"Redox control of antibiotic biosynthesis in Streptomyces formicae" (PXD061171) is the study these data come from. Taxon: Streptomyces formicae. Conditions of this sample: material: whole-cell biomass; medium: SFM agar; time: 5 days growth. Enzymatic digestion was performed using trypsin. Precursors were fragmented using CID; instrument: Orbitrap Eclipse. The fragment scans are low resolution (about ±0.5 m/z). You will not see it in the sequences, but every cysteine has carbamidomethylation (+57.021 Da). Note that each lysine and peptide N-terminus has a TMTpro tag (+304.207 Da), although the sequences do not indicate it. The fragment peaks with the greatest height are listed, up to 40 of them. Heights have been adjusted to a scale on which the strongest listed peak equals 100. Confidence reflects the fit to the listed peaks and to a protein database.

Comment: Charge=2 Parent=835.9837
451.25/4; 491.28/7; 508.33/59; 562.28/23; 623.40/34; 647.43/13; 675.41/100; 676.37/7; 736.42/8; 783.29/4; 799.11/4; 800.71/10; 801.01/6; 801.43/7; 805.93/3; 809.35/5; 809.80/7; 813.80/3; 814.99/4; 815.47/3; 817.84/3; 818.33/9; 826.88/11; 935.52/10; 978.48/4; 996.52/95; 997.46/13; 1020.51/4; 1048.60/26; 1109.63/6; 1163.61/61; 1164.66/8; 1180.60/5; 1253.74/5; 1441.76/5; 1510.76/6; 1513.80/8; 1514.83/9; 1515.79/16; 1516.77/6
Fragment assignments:
- y1+ +K, 451.25
- y2+ +G, 508.33
- y3+ +D, 623.40
- y4+ +I, 736.42
- y6+ +PY, 996.52
- y7+ +I, 1109.63
- y8+ +A, 1180.60
- b3+ +GEA, 562.28
- b4+ +I, 675.41
- b6+ +PY, 935.52
- b7+ +I, 1048.60
- b8+ +D, 1163.61
- y6-H2O+, 978.48
- a4+, 647.43
- a7+, 1020.51
- precursor-H2O++, 826.88
- b4+ iso1, 676.37
- y6+ iso1, 997.46
- b8+ iso1, 1164.66
Top hit: GEAIPYIDGK - confident, 99%
Modified residues: only the fixed ones; Formula: C64[13C]14H125N13[15N]4O22; Monoisotopic mass: 1669.9536 Da; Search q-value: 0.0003; Organism: Streptomyces formicae; Measured neutral mass: 1669.953 Da; Order taken from the database: G1-E2, P5-Y6